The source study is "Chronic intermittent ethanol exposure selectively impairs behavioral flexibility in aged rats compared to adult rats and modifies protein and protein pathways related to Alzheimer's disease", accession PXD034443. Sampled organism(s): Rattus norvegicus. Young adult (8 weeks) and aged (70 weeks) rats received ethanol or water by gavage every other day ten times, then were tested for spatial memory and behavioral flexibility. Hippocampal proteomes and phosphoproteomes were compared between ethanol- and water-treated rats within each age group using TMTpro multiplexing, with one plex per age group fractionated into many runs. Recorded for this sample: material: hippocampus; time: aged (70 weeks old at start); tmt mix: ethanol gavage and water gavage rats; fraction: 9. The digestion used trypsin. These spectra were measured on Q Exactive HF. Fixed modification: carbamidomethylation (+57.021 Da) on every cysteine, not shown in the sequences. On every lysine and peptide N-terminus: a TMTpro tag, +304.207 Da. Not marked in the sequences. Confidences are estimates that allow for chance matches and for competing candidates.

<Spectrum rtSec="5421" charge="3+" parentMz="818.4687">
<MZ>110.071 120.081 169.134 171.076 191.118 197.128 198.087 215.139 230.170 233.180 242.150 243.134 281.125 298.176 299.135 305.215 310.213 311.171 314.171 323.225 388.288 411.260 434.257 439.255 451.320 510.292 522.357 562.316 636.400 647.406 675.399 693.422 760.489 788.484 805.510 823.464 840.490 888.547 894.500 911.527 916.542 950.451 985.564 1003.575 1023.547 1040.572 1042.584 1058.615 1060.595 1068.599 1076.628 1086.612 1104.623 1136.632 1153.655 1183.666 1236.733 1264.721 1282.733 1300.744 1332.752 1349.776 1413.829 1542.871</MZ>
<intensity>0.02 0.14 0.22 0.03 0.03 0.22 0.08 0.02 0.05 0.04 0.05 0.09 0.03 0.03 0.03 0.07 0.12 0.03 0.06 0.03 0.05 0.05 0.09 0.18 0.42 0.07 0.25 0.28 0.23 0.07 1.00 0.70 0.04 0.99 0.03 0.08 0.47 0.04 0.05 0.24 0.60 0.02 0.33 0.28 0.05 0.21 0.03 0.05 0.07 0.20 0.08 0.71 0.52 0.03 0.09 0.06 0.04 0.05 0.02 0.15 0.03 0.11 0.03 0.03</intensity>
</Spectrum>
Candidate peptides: {"EQLLQSTPVLEAFGNAK": "almost certain, 99%"}
Mods: only the fixed ones | Elemental formula: C98[13C]14H183N23[15N]4O33 | Calculated monoisotopic mass: 2452.3823 Da | Precursor mass error: +0.8 ppm | Share of listed intensity explained: 91% | Bond coverage: 15 of 16 | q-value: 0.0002 | Protein match: Unconventional myosin-Ib (Myo1b, Q05096) | Protein's organism: Rattus norvegicus | Precursor neutral mass: 2452.384 Da | Stretches of unproven order: P8-V9
Peak labels:
- 120.081: F immonium
- 169.134: internal-PV-CO
- 197.128: internal-PV
- 215.139: internal-LE-CO
- 242.150: internal-QL
- 243.134: internal-LE
- 298.176: internal-TPV
- 305.215: whole tag
- 310.213: internal-PVL
- 314.171: internal-LEA
- 411.260: internal-TPVL
- 434.257: b1
- 439.255: internal-PVLE
- 451.320: y1
- 510.292: internal-PVLEA
- 522.357: y2
- 562.316: b2
- 636.400: y3
- 647.406: a3
- 675.399: b3
- 693.422: y4
- 760.489: a4
- 788.484: b4
- 823.464: y5-NH3
- 840.490: y5
- 888.547: a5
- 894.500: y6-NH3
- 911.527: y6
- 916.542: b5
- 985.564: b6-H2O
- 1003.575: b6
- 1023.547: y7-NH3
- 1040.572: y7
- 1076.628: a7
- 1086.612: b7-H2O
- 1104.623: b7
- 1136.632: y8-NH3
- 1153.655: y8
- 1183.666: b8-H2O
- 1282.733: b9-H2O
- 1300.744: b9
- 1332.752: y10-NH3
- 1349.776: y10
- 1413.829: b10
- 1542.871: b11